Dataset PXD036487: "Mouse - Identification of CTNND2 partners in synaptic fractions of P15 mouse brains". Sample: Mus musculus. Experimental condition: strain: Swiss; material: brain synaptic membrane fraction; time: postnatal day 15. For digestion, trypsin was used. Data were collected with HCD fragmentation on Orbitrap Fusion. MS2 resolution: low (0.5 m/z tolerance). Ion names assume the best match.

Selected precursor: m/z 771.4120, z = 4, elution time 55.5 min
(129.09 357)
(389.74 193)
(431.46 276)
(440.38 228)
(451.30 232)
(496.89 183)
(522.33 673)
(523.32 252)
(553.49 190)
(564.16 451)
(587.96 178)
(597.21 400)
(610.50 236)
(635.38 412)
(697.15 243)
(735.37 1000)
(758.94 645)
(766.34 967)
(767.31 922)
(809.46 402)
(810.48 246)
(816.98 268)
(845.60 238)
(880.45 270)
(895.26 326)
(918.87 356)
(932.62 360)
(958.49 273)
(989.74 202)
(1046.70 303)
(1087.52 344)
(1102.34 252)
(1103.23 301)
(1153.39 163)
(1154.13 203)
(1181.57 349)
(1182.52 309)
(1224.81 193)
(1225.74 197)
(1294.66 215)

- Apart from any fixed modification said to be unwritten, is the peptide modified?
  No, nothing to report.

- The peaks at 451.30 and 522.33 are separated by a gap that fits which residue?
  Difference 71.03, in line with alanine (A) (residue mass 71.04).

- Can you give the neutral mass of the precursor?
  3081.619 Da, obtained as 4 × (m/z − 1.00728).

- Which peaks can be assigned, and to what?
  451.30	y3
522.33	y4
635.38	y5
809.46	y7
880.45	y8
1181.57	y11
1294.66	y12
766.34	y14^2
932.62	y17^2
989.74	y18^2
1153.39	y21^2
918.87	y25^3
389.74	b7^2
440.38	b8^2
496.89	b9^2
553.49	b10^2
610.50	b11^2
845.60	b15^2
564.16	b15^3
895.26	b16^2
597.21	b16^3
758.94	b21^3
1224.81	b23^2
816.98	b23^3
735.37	b20^3 or y20^3
1102.34	b20^2 or y20^2
810.48	y7 iso1
1182.52	y11 iso1

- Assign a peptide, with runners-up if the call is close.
  NSKPIHTTILNPHVHVIGEDAACIAYIR
Reliability: 0.99

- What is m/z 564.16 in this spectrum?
  The peak at m/z 564.16 belongs to b15^3, i.e. the first 15 residues (NSKPIHTTILNPHVH), charge 3+.

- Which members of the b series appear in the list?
  b7, b8, b9, b10, b11, b15, b16, b21 and b23.

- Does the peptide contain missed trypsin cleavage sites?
  No missed cleavages.